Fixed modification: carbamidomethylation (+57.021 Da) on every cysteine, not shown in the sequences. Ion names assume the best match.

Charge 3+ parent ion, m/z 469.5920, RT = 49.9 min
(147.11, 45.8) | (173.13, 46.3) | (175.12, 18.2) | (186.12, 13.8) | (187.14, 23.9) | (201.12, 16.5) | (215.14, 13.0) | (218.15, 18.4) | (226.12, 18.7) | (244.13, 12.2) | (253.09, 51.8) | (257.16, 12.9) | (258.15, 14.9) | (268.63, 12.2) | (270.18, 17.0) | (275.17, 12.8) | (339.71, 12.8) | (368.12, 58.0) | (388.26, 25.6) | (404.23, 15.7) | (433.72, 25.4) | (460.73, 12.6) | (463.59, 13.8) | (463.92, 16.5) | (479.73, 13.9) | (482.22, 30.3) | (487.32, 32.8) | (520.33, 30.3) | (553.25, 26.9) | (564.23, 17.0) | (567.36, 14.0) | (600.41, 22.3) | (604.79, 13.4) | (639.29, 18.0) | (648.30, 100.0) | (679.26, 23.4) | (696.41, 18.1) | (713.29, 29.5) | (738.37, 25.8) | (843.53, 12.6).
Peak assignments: 147.11 y1, 253.09 b2, 257.16 y2-H2O, 258.15 y2-NH3, 275.17 y2, 368.12 b3, 388.26 y3, 463.59 prec-H2O^3, 463.92 prec-NH3^3, 487.32 y4, 520.33 y9^2, 600.41 y5, 843.53 y7
Assignment: DHDPVDKIVLQK - 99%
Molecular formula: C62H103N17O20
Mass error: -1.7 ppm
Intensity explained: 37%
Cleavages seen: 8 of 11
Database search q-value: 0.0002
Neutral mass: 1405.754 Da

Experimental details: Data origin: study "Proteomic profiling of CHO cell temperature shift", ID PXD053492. The sample derives from Cricetulus griseus. The sample: strain: CHO-K1 (monoclonal antibody producing); material: cells; medium: SFM-II; treatment: 37 °C (no shift). Proteolytic enzyme: trypsin. Setup: Orbitrap Eclipse, HCD.